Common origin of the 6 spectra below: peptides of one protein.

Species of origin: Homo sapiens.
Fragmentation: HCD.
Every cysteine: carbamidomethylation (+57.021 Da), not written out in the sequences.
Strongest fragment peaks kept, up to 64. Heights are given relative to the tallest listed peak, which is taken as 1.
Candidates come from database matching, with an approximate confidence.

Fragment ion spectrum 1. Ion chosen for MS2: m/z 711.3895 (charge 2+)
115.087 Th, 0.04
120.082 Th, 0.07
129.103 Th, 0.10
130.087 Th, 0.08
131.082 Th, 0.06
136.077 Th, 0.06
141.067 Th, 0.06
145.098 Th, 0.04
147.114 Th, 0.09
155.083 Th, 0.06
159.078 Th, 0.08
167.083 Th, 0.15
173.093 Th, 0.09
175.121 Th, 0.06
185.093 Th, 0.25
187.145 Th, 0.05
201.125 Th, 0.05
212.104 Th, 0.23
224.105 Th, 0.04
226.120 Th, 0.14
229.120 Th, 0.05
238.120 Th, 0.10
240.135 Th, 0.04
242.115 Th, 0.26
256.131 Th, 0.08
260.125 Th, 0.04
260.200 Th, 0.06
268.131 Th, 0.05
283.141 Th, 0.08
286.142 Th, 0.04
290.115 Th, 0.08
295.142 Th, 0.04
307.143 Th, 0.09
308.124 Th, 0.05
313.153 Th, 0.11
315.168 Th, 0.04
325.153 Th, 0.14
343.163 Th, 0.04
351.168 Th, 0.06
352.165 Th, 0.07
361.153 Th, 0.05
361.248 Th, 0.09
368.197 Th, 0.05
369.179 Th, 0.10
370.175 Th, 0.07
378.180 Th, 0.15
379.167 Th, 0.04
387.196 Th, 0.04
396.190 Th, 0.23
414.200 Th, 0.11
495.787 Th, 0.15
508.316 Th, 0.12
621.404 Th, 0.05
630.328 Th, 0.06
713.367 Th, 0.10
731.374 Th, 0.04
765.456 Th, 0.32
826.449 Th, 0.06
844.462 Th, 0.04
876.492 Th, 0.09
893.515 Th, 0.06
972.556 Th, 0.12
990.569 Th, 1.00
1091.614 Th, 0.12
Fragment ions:
147.114: y1
260.200: y2
361.248: y3
508.316: y4
621.404: y5
765.456: y7
893.515: y8
990.569: y9
495.787: y9(2+)
1091.614: y10
159.078: b2
129.103: y1-H2O
130.087: y1-NH3
876.492: y8-NH3
972.556: y9-H2O
141.067: b2-H2O
212.104: b3-H2O
313.153: b4-H2O
414.200: b5-H2O
131.082: a2
145.098: AT-CO internal
155.083: AT-H2O internal
173.093: AT internal
201.125: SL internal
226.120: PQ internal
242.115: SAT-H2O internal
260.125: SAT internal
283.141: PQG internal
370.175: PQGS internal
630.328: PQGSLF internal
120.082: immonium F
Rank 1: ASATTPQGSLFTLK (prob. 99%)

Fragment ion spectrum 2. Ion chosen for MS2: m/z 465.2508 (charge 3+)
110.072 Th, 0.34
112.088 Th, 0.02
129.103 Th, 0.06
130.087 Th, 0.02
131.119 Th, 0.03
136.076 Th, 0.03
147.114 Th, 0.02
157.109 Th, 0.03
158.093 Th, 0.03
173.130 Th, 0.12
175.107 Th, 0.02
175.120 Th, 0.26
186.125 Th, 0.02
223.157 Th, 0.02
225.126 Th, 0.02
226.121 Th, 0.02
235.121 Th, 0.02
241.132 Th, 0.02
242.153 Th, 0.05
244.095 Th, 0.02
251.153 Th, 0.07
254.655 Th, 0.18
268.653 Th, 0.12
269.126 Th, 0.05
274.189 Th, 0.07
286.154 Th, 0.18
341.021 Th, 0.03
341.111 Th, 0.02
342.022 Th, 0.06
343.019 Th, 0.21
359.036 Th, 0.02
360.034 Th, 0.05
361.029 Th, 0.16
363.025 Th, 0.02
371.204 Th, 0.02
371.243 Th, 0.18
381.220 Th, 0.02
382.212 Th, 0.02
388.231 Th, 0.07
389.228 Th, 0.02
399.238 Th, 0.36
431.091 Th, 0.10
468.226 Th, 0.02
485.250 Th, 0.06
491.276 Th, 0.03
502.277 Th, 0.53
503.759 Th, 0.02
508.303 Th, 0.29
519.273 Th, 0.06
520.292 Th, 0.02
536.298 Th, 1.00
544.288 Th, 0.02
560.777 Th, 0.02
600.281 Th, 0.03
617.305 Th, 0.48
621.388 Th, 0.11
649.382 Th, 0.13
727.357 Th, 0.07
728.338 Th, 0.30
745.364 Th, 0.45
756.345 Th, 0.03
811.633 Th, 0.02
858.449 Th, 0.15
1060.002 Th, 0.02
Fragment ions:
175.120: y1
274.189: y2
388.231: y3
502.277: y4
617.305: y5
745.364: y6
858.449: y7
286.154: b2
399.238: b3
536.298: b4
268.653: b4(2+)
649.382: b5
389.228: b6(2+)
503.759: b8(2+)
560.777: b9(2+)
157.109: y1-H2O
158.093: y1-NH3
371.204: y3-NH3
485.250: y4-NH3
600.281: y5-NH3
727.357: y6-H2O
728.338: y6-NH3
269.126: b2-NH3
382.212: b3-NH3
519.273: b4-NH3
371.243: a3
508.303: a4
621.388: a5
223.157: LH-CO internal
242.153: LQ internal
244.095: QD internal
251.153: LH internal
110.072: immonium H
112.088: immonium R-NH3
Rank 1: RELHLQDNNVR (prob. 99%)

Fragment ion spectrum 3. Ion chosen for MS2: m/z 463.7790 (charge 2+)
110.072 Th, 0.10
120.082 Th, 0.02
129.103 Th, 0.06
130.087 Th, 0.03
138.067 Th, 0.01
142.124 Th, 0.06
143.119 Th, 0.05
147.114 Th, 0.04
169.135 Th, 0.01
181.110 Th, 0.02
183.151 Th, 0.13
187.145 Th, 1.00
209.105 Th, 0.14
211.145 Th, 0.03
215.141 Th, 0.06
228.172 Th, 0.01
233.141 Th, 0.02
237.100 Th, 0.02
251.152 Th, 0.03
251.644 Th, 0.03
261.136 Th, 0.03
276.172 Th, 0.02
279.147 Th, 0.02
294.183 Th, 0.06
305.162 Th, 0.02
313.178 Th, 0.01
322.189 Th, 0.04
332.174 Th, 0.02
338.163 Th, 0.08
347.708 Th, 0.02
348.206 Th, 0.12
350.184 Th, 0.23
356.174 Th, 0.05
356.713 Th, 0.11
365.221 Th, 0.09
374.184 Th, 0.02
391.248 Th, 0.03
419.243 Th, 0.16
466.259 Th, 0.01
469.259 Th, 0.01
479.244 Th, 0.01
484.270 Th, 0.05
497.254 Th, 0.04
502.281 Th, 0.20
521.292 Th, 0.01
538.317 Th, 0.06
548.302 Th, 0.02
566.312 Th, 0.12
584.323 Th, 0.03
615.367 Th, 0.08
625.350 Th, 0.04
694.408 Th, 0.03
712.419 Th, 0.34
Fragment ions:
147.114: y1
294.183: y2
365.221: y3
502.281: y4
251.644: y4(2+)
615.367: y5
712.419: y6
356.713: y6(2+)
215.141: b2
129.103: y1-H2O
130.087: y1-NH3
276.172: y2-H2O
484.270: y4-H2O
187.145: a2
181.110: HA-CO internal
183.151: IP-CO internal
209.105: HA internal
211.145: IP internal
251.152: LH internal
322.189: LHA internal
348.206: PLH internal
356.174: HAF internal
419.243: PLHA internal
469.259: LHAF internal
566.312: PLHAF internal
110.072: immonium H
120.082: immonium F
Rank 1: TIPLHAFK (prob. 99%)

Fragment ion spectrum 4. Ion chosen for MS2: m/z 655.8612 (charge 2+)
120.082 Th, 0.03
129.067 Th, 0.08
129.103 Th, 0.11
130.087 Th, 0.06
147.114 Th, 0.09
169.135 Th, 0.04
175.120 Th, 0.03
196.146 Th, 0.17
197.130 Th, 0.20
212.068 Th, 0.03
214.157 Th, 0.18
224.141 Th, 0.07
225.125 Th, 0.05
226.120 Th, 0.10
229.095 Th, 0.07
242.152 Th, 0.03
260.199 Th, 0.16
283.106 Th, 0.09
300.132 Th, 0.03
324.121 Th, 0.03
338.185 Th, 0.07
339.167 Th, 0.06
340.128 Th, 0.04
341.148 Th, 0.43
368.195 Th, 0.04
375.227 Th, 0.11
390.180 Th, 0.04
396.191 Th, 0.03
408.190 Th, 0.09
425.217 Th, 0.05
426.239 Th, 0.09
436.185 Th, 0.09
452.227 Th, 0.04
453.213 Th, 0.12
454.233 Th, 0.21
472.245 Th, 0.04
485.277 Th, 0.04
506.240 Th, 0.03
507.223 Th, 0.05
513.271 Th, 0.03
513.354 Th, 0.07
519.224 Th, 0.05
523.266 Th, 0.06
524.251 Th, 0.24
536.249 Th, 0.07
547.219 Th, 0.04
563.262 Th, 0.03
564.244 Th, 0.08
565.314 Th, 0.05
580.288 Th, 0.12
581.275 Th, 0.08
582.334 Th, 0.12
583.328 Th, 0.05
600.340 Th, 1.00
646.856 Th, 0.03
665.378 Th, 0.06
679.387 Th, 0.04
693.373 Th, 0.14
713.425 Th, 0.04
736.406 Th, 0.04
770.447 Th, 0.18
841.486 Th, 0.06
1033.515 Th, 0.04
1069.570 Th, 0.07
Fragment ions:
147.114: y1
260.199: y2
375.227: y3
600.340: y5
713.425: y6
770.447: y7
841.486: y8
1069.570: y10
242.152: b2
129.103: y1-H2O
130.087: y1-NH3
485.277: y4-H2O
582.334: y5-H2O
224.141: b2-H2O
225.125: b2-NH3
338.185: b3-H2O
339.167: b3-NH3
452.227: b4-H2O
453.213: b4-NH3
523.266: b5-H2O
524.251: b5-NH3
580.288: b6-H2O
581.275: b6-NH3
693.373: b7-H2O
1033.515: b10-H2O
214.157: a2
646.856: precursor-H2O(2+)
129.067: AG internal
226.120: PQ internal
229.095: NN internal
300.132: NNA internal
341.148: PQD internal
454.233: IPQD internal
Rank 1: QINNAGIPQDLK (prob. 99%)

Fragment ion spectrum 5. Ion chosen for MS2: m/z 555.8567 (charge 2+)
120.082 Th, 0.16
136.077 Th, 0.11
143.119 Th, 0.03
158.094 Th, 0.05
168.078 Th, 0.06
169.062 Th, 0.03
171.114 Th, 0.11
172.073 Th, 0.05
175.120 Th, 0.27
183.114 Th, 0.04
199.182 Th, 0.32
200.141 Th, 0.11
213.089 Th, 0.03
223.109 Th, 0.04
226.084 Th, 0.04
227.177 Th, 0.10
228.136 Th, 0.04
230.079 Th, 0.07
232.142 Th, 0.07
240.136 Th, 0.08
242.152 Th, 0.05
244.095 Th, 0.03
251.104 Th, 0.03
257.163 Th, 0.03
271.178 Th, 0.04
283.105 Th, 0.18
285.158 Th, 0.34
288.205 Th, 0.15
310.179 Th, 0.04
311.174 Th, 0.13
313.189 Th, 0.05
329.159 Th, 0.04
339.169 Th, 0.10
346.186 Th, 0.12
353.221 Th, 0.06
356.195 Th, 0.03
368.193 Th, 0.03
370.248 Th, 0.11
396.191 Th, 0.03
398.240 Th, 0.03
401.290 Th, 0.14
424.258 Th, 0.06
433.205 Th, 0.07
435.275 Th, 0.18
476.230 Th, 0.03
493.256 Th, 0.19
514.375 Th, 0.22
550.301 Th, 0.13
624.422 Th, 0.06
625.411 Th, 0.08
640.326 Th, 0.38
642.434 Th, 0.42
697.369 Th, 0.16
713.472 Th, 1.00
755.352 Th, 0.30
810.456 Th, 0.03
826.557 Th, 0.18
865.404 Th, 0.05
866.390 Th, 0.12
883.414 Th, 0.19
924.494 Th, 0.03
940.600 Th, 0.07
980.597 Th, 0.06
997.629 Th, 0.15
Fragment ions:
175.120: y1
288.205: y2
401.290: y3
514.375: y4
642.434: y5
713.472: y6
826.557: y7
940.600: y8
997.629: y9
171.114: b2
285.158: b3
398.240: b4
158.094: y1-NH3
271.178: y2-NH3
625.411: y5-NH3
980.597: y9-NH3
143.119: a2
257.163: a3
370.248: a4
172.073: GN internal
199.182: LL-CO internal
200.141: NL-CO internal
227.177: LL internal
228.136: NL internal
242.152: QL internal
313.189: LAQ internal
356.195: GNLA internal
Rank 1: LGNLAQLLLR (prob. 99%)

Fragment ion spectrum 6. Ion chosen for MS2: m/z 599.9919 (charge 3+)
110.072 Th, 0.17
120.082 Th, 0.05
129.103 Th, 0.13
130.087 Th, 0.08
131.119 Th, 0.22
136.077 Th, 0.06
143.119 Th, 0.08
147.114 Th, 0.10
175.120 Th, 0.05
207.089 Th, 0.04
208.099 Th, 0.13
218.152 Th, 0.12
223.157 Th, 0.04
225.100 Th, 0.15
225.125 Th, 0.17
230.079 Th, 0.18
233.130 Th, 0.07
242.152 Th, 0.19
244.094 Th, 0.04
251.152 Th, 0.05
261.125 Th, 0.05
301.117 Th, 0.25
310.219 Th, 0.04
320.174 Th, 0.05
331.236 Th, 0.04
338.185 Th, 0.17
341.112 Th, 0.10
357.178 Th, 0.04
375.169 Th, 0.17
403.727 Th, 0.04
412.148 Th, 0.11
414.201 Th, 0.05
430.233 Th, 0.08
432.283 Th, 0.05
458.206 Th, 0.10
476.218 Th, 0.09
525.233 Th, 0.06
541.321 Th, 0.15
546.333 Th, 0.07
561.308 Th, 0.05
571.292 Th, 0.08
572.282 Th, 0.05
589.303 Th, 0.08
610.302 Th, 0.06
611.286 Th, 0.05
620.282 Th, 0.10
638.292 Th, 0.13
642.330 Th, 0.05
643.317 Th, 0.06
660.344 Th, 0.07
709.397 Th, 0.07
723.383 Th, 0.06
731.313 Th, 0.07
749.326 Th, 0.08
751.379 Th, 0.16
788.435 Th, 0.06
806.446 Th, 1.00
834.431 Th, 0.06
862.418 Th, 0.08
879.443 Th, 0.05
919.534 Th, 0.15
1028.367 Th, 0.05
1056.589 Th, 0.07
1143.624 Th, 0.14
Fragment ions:
147.114: y1
218.152: y2
331.236: y3
432.283: y4
546.333: y5
709.397: y6
806.446: y7
403.727: y7(2+)
919.534: y8
1056.589: y9
1143.624: y10
242.152: b2
357.178: b3
879.443: b8
129.103: y1-H2O
130.087: y1-NH3
788.435: y7-H2O
834.431: y15-NH3(2+)
225.125: b2-NH3
525.233: b5-NH3
862.418: b8-NH3
207.089: SH-H2O internal
223.157: HI-CO internal
225.100: SH internal
230.079: DN internal
233.130: PY-CO internal
244.094: QD internal
251.152: HI internal
261.125: PY internal
301.117: DNA internal
320.174: ISH-H2O internal
338.185: ISH internal
375.169: PYN internal
414.201: DNAI internal
476.218: PYNT internal
589.303: PYNTL internal
660.344: PYNTLA internal
110.072: immonium H
136.077: immonium Y
Rank 1: LQDNAISHIPYNTLAK (prob. 99%)

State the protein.
Leucine-rich repeat transmembrane protein FLRT1 (FLRT1, Q9NZU1).

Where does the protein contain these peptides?
QINNAGIPQDLK (92-103), RELHLQDNNVR (130-140), TIPLHAFK (212-219), LQDNAISHIPYNTLAK (277-292), LGNLAQLLLR (317-326), ASATTPQGSLFTLK (400-413).

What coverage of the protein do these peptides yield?
Sequence coverage is 11% (71 of 674 residues).